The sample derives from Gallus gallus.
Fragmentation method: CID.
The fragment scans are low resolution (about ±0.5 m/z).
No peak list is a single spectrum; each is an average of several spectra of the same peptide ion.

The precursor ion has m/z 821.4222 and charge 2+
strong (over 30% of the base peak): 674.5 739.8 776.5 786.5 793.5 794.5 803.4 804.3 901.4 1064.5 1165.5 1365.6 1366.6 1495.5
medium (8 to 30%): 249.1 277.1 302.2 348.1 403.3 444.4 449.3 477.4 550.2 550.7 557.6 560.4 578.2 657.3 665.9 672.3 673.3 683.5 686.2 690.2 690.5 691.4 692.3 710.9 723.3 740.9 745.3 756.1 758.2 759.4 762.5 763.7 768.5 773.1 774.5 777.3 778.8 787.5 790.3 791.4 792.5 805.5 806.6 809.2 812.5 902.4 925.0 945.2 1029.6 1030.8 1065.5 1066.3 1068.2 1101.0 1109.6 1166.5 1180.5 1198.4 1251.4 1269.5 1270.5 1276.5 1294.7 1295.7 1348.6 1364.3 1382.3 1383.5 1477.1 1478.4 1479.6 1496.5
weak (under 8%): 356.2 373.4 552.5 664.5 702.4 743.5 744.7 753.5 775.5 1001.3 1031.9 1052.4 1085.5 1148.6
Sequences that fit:
- YIAETYDNDIALIK, 99%
Calculated monoisotopic mass: 1640.8298 Da
Backbone bonds with an ion: 12 of 13
Source protein: Coagulation factor X (F10, P25155)
Explained peaks: 249.1 = a2 | 277.1 = b2 | 348.1 = b3 | 356.2 = y3-17 | 373.4 = y3 | 444.4 = y4 | 449.3 = a4 | 550.2 = a5 | 578.2 = b5 | 672.3 = y6 | 674.5 = y12-18^2 | 683.5 = y12^2 | 723.3 = b6-18 | 739.8 = y13^2 | 786.5 = y7 | 787.5 = y7 isotope | 812.5 = p-18^2 | 901.4 = y8 | 902.4 = y8 isotope | 1064.5 = y9 | 1065.5 = y9 isotope | 1085.5 = b9 | 1148.6 = y10-17 | 1165.5 = y10 | 1166.5 = y10 isotope | 1180.5 = b10-18 | 1198.4 = b10 | 1251.4 = b11-18 | 1269.5 = b11 | 1270.5 = b11 isotope | 1294.7 = y11 | 1295.7 = y11 isotope | 1348.6 = y12-17 | 1365.6 = y12 | 1366.6 = y12 isotope | 1495.5 = b13 | 1496.5 = b13 isotope